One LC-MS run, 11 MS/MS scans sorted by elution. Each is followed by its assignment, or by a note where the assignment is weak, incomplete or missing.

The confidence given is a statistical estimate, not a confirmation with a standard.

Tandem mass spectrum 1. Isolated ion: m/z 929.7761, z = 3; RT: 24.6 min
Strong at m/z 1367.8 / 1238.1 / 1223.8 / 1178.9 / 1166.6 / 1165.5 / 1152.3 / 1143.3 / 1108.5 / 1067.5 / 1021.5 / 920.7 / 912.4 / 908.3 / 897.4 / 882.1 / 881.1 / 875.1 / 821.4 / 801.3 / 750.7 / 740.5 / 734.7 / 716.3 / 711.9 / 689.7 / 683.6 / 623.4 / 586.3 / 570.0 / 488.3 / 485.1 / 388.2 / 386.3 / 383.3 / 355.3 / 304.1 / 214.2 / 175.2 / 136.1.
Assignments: 175.2 -> y1, 388.2 -> y3, 821.4 -> y8, 908.3 -> y9, 1021.5 -> y10, 1108.5 -> y11, 1165.5 -> y12, 711.9 -> y15^2, 1152.3 -> y23^2, 214.2 -> b2, 485.1 -> b5, 683.6 -> b13^2, 1178.9 -> y24-H2O^2 or y24-NH3^2
Putative IDs:
  VNEAAPEKPQDDAAN(deam)AGSISSTSASVNR - 0.40
  VNEAAPEKPQDDAANAGSISSTSASVNR picked at isotope +1 - 0.30
  VNEAAPEKPQ(deam)DDAANAGSISSTSASVNR - 0.10
  something else - 0.20

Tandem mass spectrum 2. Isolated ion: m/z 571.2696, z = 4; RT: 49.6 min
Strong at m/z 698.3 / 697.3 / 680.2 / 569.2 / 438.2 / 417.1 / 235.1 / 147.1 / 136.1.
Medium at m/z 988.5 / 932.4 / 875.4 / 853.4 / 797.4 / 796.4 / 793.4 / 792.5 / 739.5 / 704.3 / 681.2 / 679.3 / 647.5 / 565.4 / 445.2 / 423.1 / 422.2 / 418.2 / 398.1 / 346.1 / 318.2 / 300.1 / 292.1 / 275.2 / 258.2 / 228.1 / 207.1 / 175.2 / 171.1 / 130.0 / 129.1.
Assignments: 147.1 -> y1, 275.2 -> y2, 875.4 -> y7, 438.2 -> y7^2, 988.5 -> y8, 697.3 -> y11^2, 704.3 -> b12^2, 853.4 -> b15^2, 129.1 -> y1-H2O, 258.2 -> y2-NH3, 647.5 -> y5 or b11^2
Putative IDs:
  ELELMLCGM(ox)QEIDIADWQK picked at isotope +1 - 0.50
  ELELM(ox)LCGMQEIDIADWQK picked at isotope +1 - 0.40
The doubt is over which residue is modified.

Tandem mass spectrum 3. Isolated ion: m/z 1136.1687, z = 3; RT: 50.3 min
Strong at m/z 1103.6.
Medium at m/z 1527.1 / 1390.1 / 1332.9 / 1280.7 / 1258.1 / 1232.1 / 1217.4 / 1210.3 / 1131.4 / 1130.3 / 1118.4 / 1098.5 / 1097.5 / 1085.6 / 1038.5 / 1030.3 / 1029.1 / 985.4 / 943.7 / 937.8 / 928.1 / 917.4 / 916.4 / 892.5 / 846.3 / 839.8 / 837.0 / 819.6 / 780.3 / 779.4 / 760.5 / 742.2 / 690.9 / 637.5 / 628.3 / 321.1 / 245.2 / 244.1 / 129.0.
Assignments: 321.1 -> y3, 779.4 -> y7, 892.5 -> y8, 1038.5 -> y17^2, 1390.1 -> y24^2, 628.3 -> b6, 846.3 -> b8, 917.4 -> b9, 1258.1 -> b22^2, 1232.1 -> y22-H3PO4^2, 129.0 -> y1-H2O or b2^2, 1103.6 -> p-H3PO4^3, 1130.3 -> p-H2O^3, 780.3 -> y7+i
Putative IDs:
  KQGTNVFAALGEDQS(ph)DEEEEEQISNKESSK - 0.70
  something else - 0.30

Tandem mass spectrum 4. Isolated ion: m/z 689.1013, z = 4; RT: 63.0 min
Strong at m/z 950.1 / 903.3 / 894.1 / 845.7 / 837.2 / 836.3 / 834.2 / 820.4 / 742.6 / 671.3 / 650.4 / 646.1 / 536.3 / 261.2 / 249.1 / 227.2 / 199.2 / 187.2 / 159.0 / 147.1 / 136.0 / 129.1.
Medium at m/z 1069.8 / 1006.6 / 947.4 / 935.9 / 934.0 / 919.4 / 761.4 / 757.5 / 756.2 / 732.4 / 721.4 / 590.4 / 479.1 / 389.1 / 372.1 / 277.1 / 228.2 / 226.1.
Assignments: 147.1 -> y1, 261.2 -> y2, 389.1 -> y3, 536.3 -> y4, 650.4 -> y5, 836.3 -> y7, 732.4 -> y13^2, 903.3 -> y16^2, 227.2 -> b2, 947.4 -> b8, 129.1 -> y1-H2O, 372.1 -> y3-NH3, 761.4 -> y6-H2O, 950.1 -> b17-H2O^2, 199.2 -> a2, 136.0 -> imm. Y
Putative IDs:
  LLGYNKEELDNKISDALGENFQNK picked at isotope +1 - 0.90

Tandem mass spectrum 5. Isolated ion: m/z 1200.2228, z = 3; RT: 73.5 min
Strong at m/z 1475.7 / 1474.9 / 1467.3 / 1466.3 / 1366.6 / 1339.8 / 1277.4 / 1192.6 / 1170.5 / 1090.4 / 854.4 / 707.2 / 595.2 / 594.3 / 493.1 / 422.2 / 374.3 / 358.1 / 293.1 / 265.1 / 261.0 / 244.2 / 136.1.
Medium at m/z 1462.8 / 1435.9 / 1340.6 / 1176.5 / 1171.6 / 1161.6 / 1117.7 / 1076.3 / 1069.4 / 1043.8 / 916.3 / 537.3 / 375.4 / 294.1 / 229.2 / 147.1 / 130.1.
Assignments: 147.1 -> y1, 261.0 -> y2, 374.3 -> y3, 537.3 -> y4, 594.3 -> y5, 707.2 -> y6, 854.4 -> y7, 1339.8 -> y11, 1277.4 -> y22^2, 1474.9 -> y26^2, 293.1 -> b2, 422.2 -> b3, 130.1 -> y1-NH3, 244.2 -> y2-NH3, 265.1 -> a2, 493.1 -> a4, 136.1 -> imm. Y, 595.2 -> y5+i
Putative IDs:
  YEEVEPVAQHTGNMSDIDNETQQQFLGYINK picked at isotope +1 - 0.90

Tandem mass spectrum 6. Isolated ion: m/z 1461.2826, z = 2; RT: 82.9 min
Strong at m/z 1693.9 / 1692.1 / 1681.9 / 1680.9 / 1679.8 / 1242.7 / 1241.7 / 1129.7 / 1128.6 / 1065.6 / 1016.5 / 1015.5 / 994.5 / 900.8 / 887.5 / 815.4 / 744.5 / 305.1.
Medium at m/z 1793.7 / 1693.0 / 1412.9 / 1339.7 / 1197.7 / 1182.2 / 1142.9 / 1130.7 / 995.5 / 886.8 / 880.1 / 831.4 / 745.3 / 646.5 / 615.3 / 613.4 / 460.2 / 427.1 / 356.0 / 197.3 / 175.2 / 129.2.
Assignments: 305.1 -> y3, 744.5 -> y8, 831.4 -> y9, 994.5 -> y10, 1065.6 -> y11, 1679.8 -> y17, 427.1 -> b4, 1015.5 -> b9, 1128.6 -> b10, 1241.7 -> b11, 129.2 -> y1-H2O, 745.3 -> y8+i, 995.5 -> y10+i, 1016.5 -> b9+i, 1680.9 -> y17+i
Putative IDs:
  VTLLSDKEEILPPSAYVAYSPAATVTGK picked at isotope +1 - 0.90

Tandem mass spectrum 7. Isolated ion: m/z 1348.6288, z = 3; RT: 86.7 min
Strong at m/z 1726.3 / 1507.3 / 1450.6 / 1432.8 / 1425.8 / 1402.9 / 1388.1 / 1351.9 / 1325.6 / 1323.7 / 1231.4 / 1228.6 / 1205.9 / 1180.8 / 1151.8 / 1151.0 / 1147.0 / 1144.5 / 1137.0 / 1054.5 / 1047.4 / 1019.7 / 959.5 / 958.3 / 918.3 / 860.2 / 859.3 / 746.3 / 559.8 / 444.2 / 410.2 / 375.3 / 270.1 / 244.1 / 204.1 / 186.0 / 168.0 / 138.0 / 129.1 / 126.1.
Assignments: 204.1 -> y2, 746.3 -> y6, 1402.9 -> y11, 1180.8 -> y21^2, 1231.4 -> y22^2, 1323.7 -> y24^2, 1388.1 -> y25^2, 1151.0 -> y31^3
Putative IDs:
  LSSFSAPESFESQANTGGTGAVSIWEHEKFDWLQDGK picked at isotope +1 - 0.50
  LSSFSAPESFESQAN(deam)TGGTGAVSIWEHEKFDWLQDGK - 0.25
  LSSFSAPESFESQ(deam)ANTGGTGAVSIWEHEKFDWLQDGK - 0.15
The extra dalton could be deamidation or an isotope peak.

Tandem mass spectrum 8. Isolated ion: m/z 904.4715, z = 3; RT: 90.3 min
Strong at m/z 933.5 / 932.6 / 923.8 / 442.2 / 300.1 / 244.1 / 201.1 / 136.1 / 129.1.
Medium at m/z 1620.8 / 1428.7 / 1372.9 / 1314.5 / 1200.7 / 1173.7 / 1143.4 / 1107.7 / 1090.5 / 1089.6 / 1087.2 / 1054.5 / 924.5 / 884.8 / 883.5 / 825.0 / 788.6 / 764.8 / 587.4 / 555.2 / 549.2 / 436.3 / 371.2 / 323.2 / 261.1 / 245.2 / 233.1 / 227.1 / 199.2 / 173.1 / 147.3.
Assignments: 147.3 -> y1, 244.1 -> y2, 587.4 -> y5, 1428.7 -> y13, 932.6 -> y17^2, 201.1 -> b2, 300.1 -> b3, 371.2 -> b4, 442.2 -> b5, 555.2 -> b6, 129.1 -> y1-H2O, 227.1 -> y2-NH3, 924.5 -> y8-NH3, 173.1 -> a2, 136.1 -> imm. Y
Putative IDs:
  AEVAAIYEPPQIGTQNSLQLLDDPK picked at isotope +1 - 0.90

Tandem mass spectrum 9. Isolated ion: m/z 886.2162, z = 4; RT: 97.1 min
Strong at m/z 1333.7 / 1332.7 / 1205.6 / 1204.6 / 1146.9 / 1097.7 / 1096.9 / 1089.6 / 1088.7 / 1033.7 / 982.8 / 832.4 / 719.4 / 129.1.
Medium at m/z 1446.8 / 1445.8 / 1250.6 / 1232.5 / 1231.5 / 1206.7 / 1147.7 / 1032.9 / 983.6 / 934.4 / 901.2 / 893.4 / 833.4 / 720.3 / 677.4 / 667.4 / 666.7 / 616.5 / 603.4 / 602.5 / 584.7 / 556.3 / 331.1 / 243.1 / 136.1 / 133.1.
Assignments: 677.4 -> y5, 893.4 -> y7, 1204.6 -> y10, 1332.7 -> y11, 1445.8 -> y12, 901.2 -> y15^2, 982.8 -> y16^2, 1032.9 -> y17^2, 1146.9 -> y19^2, 556.3 -> b5, 719.4 -> b6, 832.4 -> b7, 1231.5 -> b11-H2O, 1096.9 -> y18^2 or b19-NH3^2, 136.1 -> imm. Y, 720.3 -> b6+i, 833.4 -> b7+i, 1205.6 -> y10+i, 1232.5 -> b11-H2O+i, 1333.7 -> y11+i
Putative IDs:
  IASHFYITNDSVQTYNQLLKPTLSEIELFR picked at isotope +1 - 0.85
  something else - 0.15

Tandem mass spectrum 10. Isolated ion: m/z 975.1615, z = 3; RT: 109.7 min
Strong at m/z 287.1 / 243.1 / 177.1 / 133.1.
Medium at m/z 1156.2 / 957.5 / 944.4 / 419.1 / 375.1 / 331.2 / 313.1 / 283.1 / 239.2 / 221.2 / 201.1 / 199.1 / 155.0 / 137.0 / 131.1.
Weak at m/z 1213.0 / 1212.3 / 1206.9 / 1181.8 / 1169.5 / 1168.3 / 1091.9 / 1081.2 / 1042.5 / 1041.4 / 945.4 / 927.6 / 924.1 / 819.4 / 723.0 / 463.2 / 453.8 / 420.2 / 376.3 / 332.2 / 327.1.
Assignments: 944.4 -> y8, 1168.3 -> y10, 1041.4 -> y18^2, 1212.3 -> y21^2, 283.1 -> b3-NH3, 945.4 -> y8+i
Putative IDs:
  VSLAQIEVDISWADLISHPAEGEWQK picked at isotope +2 - 0.60
  something else - 0.40

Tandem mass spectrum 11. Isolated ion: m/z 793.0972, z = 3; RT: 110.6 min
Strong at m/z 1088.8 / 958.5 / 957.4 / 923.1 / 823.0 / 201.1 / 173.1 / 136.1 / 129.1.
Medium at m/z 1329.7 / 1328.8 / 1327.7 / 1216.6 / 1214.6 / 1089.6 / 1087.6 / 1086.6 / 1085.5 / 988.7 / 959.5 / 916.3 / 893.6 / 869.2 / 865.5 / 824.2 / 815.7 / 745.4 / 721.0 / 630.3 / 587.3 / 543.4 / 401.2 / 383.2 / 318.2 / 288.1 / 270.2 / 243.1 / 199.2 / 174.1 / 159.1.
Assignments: 630.3 -> y5, 745.4 -> y6, 957.4 -> y8, 1085.5 -> y9, 1214.6 -> y10, 1327.7 -> y11, 721.0 -> y12^2, 823.0 -> y14^2, 923.1 -> y16^2, 988.7 -> y17^2, 1088.8 -> y19^2, 201.1 -> b2, 288.1 -> b3, 401.2 -> b4, 270.2 -> b3-H2O, 383.2 -> b4-H2O, 173.1 -> a2, 159.1 -> imm. W, 958.5 -> y8+i, 1086.6 -> y9+i, 1328.8 -> y11+i
Putative IDs:
  SISLMSIGFLLEKPDDAVVWR picked at isotope +1 - 0.99

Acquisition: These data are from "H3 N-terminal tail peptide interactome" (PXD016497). Material from Xenopus laevis was analysed. Conditions of this sample: material: egg extract; extract: biotinylated H3.3 N-terminal tail peptide pull-down, streptavidin beads. Proteins were digested with trypsin. Instrument = Orbitrap Fusion; fragmentation = HCD. Expect fragment mass errors of up to 0.5 m/z.